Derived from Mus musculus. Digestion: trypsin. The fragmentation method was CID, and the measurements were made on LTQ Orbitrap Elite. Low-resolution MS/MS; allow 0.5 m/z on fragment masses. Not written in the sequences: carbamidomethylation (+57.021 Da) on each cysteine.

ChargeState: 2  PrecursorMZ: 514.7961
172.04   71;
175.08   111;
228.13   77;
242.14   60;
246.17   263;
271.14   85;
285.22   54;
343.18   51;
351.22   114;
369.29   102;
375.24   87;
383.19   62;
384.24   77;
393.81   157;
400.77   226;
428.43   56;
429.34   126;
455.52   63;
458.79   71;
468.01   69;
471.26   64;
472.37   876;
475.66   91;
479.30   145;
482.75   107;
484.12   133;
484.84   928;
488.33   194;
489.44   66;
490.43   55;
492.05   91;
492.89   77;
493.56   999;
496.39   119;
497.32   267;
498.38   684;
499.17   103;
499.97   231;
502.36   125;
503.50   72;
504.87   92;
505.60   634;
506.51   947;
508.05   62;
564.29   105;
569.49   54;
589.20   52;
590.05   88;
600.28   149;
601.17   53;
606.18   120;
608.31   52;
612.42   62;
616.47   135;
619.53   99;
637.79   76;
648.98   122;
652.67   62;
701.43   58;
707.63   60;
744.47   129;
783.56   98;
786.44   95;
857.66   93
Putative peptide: (+43.01)-QIQKLEAR - 45%; alternatively (+43.01)-QLQKLEAR - 45%
Mass alone cannot separate the I and L versions.
What each peak is (best match):
505.60	prec-H2O++
246.17	y2
488.33	y4
616.47	y5
744.47	y6
429.34	y7++
175.08	y1
783.56	b6
857.66	y7
375.24	y3
228.13	y2-H2O
172.04	b1
489.44	y4 isotope
471.26	y4-NH3
285.22	b2